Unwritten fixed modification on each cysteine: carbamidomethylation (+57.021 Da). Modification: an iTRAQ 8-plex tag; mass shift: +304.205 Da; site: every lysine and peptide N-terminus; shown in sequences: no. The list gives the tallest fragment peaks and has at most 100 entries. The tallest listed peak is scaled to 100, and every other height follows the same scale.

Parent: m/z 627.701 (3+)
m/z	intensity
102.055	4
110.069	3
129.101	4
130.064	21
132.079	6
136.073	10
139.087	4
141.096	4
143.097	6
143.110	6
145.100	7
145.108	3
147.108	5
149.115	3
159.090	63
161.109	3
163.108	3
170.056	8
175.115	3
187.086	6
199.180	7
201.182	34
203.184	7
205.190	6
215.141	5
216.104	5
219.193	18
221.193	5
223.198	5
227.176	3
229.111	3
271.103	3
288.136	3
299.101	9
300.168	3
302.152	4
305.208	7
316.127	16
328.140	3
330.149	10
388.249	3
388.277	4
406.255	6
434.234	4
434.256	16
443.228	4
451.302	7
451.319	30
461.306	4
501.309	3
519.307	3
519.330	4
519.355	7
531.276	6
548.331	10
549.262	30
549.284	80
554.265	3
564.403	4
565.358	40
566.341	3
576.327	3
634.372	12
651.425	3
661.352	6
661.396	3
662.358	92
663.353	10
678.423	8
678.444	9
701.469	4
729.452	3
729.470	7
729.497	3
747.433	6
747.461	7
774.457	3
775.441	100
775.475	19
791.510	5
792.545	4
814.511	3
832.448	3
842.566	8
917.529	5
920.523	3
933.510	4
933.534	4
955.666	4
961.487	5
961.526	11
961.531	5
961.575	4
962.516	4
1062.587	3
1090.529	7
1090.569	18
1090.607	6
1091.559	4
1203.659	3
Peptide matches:
* EDLIWELLNK 0.99
PTMs: only the fixed ones | Calculated mass: 1880.0869 Da | Matched intensity: 53% | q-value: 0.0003 | Organism: Felis catus | Precursor neutral mass: 1880.081 Da
Identified fragments: 102.055 = E immonium | 159.090 = W immonium | 199.180 = internal LI-CO | 227.176 = internal LI | 288.136 = internal WE-CO | 316.127 = internal WE | 406.255 = a(1) | 434.256 = b(1) | 451.319 = y(1) | 531.276 = b(2)-H2O | 548.331 = y(2)-NH3 | 549.284 = b(2) | 565.358 = y(2) | 634.372 = a(3) | 662.358 = b(3) | 678.444 = y(3) | 747.461 = a(4) | 775.441 = b(4) | 933.534 = a(5) | 961.531 = b(5) | 1090.569 = b(6) | 1203.659 = b(7)

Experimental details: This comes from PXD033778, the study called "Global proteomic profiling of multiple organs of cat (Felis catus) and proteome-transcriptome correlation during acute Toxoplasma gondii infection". This one is from Felis catus. Sample conditions: time: 7 days post-infection. The digestion used trypsin. The peptides were measured on TripleTOF 5600.